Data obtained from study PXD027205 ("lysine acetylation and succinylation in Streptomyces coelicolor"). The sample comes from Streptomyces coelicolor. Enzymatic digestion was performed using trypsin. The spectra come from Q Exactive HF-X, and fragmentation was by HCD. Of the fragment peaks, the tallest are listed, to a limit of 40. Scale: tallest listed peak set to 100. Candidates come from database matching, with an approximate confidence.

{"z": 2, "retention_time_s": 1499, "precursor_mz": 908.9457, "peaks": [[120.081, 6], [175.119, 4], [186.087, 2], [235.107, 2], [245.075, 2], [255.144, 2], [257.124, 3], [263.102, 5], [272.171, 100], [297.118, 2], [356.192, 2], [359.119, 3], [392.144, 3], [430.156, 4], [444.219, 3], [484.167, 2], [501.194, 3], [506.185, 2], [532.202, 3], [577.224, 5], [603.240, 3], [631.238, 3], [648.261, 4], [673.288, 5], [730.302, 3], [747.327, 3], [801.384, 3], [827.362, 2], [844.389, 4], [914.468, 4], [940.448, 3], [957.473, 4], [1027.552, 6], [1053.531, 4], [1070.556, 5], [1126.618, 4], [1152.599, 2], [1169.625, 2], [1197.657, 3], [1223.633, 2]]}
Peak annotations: 120.081 (imm. F); 175.119 (y1); 186.087 (int. NA); 235.107 (a2); 245.075 (int. DE); 255.144 (y2-NH3); 257.124 (int. NAA); 263.102 (b2); 272.171 (y2); 356.192 (int. NAAV); 359.119 (int. DEN); 392.144 (b3); 430.156 (int. DENA); 444.219 (y4); 506.185 (b4); 577.224 (b5); 631.238 (b6-NH3); 648.261 (b6); 673.288 (y6); 730.302 (b7-NH3); 747.327 (b7); 827.362 (y7-NH3); 844.389 (y7); 940.448 (y8-NH3); 957.473 (y8); 1053.531 (y9-NH3); 1070.556 (y9); 1152.599 (y10-NH3); 1169.625 (y10); 1223.633 (y11-NH3)
Proposed sequence: FDENAAVILK(carb)NDGDPR
Confidence: 90%
Mods: carbamylation on K10
Molecular formula: C77H121N23O28
Theoretical neutral mass: 1815.8751 Da
Precursor mass error: +0.9 ppm
Matched intensity: 86%
Bonds covered: 12 of 15
Organism: Streptomyces coelicolor
Observed mass: 1815.877 Da
Order taken from the database: F1-D2, N11-D12, G13-D14